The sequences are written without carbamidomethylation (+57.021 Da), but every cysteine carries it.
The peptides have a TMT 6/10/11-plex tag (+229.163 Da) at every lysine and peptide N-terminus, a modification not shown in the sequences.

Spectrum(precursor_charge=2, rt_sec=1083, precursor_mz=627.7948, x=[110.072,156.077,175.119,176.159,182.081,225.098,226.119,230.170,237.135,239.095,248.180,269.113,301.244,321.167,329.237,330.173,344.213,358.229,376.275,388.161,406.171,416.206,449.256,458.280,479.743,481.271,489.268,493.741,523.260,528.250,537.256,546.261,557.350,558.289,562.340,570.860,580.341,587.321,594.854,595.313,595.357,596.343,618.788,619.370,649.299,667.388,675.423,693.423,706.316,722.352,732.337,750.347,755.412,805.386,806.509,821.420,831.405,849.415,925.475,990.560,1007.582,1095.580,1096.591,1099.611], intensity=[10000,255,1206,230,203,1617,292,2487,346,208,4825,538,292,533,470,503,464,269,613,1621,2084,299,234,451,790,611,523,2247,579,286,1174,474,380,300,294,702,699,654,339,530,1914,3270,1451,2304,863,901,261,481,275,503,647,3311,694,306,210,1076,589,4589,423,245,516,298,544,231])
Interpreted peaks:
- y1 +Y, 182.081
- y2 +S, 269.113
- y3 +H, 406.171
- b2 +GA, 358.229
- b3 +M, 489.268
- b4 +C, 649.299
- b5 +T, 750.347
- b6 +V, 849.415
- b7^2 +H, 493.741
- b8^2 +S, 537.256
- y3-H2O, 388.161
- b5-H2O, 732.337
- b6-H2O, 831.405
- b8-H2O^2, 528.250
- a5, 722.352
- a6, 821.420
- prec-H2O^2, 618.788
- int. HS, 225.098
- int. VH, 237.135
- Imm-H, 110.072
- intact tag, 230.170
Sequence: GAMCTVHSY
Confidence: near certain
Next best: none found
Calculated monoisotopic mass: 1253.5736 Da; Explained intensity: 55%; Bond coverage: 7 of 8; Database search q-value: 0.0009; Species: Oceanidesulfovibrio marinus; Neutral mass: 1253.575 Da; Specificity: one end was not made by the enzyme; Order not fixed by the main ion series: G1-A2

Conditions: Organism(s): Oceanidesulfovibrio marinus. Conditions of this sample: run type: fraction series; strain: CS1; material: cells. The sample was digested using trypsin. Instrument: Q Exactive Plus (fragmentation by HCD).